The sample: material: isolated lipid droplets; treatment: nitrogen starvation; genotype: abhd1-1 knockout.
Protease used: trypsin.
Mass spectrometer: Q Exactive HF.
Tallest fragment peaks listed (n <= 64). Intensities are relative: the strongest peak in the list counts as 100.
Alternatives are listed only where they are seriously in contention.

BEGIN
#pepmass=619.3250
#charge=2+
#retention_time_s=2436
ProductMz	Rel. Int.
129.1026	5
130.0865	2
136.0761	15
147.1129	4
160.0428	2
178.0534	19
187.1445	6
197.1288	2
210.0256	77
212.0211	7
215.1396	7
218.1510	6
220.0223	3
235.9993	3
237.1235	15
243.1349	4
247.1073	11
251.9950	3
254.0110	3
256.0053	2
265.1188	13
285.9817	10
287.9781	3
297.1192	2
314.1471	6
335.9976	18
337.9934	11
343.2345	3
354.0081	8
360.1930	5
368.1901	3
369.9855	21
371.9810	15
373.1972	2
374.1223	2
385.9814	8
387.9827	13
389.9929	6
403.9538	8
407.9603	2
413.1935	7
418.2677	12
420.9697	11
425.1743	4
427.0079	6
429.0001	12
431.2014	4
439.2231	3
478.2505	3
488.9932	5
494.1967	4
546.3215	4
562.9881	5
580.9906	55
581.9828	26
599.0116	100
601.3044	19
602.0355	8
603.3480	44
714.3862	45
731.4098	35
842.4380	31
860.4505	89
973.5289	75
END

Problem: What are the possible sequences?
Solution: YTIEQGQSIAK [0.99]

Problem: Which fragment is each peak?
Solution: 147.1129 is y1; 218.1510 is y2; 418.2677 is y4; 546.3215 is y5; 603.3480 is y6; 731.4098 is y7; 860.4505 is y8; 973.5289 is y9; 265.1188 is b2; 129.1026 is y1-18; 130.0865 is y1-17; 714.3862 is y7-17; 842.4380 is y8-18; 247.1073 is b2-18; 360.1930 is b3-18; 237.1235 is a2; 187.1445 is internal TI-28; 197.1288 is internal TI-18; 215.1396 is internal TI; 243.1349 is internal IE; 314.1471 is internal QGQ; 136.0761 is imm(Y)

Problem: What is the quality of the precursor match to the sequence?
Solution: The calculated m/z equals 619.3248; accordingly, the error equals +0.3 ppm.

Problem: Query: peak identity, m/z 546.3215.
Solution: The peak at m/z 546.3215 is y5: the last 5 residues (QSIAK), charge 1+.

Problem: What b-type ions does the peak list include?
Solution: b2.

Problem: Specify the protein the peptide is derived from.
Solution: Phosphate transporter (PTB2, Q8LP67), residues 519 to 529.